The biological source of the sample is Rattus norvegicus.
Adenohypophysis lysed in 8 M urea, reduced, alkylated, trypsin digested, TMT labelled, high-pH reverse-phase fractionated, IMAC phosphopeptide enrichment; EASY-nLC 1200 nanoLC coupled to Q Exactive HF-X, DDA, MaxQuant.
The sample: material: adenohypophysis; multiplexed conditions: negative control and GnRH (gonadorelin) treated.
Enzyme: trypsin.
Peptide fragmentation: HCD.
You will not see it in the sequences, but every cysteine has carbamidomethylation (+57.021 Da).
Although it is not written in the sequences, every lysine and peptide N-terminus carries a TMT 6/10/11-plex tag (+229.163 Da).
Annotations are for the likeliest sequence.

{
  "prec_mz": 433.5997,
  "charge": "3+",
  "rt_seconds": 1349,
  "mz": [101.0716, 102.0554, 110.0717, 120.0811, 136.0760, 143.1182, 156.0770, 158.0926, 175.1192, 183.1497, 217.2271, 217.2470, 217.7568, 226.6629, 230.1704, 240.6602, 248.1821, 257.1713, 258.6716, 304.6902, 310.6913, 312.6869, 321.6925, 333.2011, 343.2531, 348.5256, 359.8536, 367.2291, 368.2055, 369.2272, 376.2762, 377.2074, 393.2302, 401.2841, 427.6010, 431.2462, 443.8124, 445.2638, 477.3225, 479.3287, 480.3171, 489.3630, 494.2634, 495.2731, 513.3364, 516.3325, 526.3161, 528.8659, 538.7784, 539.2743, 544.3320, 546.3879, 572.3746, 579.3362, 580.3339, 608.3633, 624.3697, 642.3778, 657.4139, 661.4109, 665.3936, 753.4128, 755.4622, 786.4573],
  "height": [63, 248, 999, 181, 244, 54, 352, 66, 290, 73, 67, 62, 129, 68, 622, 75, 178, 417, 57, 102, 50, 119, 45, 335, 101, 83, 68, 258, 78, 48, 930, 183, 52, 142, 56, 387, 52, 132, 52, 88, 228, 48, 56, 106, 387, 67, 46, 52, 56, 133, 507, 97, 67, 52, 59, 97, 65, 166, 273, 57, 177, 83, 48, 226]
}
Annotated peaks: 110.0717 Imm-H, 376.2762 y1, 230.1704 intact tag, 544.3320 b3, 257.1713 y2(2+), 431.2462 b2, 513.3364 y2, 657.4139 b4, 102.0554 Imm-E, 786.4573 b5, 642.3778 y3, 312.6869 y3-18(2+), 516.3325 a3, 624.3697 y3-18, 427.6010 parent-18(3+), 755.4622 y4, 369.2272 y4-18(2+), 526.3161 b3-18, 321.6925 y3(2+)
Best hit: NSLLEHK
Estimated confidence: 98%
Could also be: -
PTMs: only the fixed ones
Elemental formula: C52[13C]8H101N13[15N]2O16
Mass error: +1.0 ppm
Backbone bonds with an ion: 5 of 6
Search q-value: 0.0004
Neutral mass: 1297.777 Da